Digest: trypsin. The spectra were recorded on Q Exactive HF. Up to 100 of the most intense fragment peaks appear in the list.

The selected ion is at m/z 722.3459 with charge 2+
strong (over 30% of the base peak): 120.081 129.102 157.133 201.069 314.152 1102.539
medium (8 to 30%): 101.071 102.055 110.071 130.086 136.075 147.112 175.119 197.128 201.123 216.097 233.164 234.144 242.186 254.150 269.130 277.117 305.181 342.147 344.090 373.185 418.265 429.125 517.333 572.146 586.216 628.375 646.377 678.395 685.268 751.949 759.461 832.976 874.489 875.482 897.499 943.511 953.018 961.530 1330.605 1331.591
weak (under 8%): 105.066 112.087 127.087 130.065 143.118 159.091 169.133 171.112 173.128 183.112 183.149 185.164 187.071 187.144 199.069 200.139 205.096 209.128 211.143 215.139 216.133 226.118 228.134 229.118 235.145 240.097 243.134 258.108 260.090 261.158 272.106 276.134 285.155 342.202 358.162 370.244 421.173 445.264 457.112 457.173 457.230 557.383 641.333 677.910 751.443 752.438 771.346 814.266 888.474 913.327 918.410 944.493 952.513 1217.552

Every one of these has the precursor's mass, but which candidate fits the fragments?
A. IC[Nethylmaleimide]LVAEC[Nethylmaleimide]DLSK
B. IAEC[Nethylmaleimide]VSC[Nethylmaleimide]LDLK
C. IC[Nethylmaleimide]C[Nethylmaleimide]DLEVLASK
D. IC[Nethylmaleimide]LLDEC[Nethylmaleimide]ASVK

It's C: IC[Nethylmaleimide]C[Nethylmaleimide]DLEVLASK. b and y ions that find a matching peak: 5 for A, 2 for B, 11 for C and 4 for D.

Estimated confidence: almost certain, 99%
Fragment ions: {"102.055": "imm(E)", "129.102": "y1-H2O+", "130.086": "y1-NH3+", "147.112": "y1+", "216.133": "y2-H2O+", "234.144": "y2+", "305.181": "y3+", "314.152": "a2+", "342.147": "b2+", "342.202": "internal LEV", "358.162": "internal DLE", "418.265": "y4+", "457.173": "internal C[Nethylmaleimide]DL", "457.230": "internal DLEV", "517.333": "y5+", "572.146": "internal C[Nethylmaleimide]C[Nethylmaleimide]D", "586.216": "internal C[Nethylmaleimide]DLE", "646.377": "y6+", "759.461": "y7+", "874.489": "y8+", "1102.539": "y9+", "1330.605": "y10+"}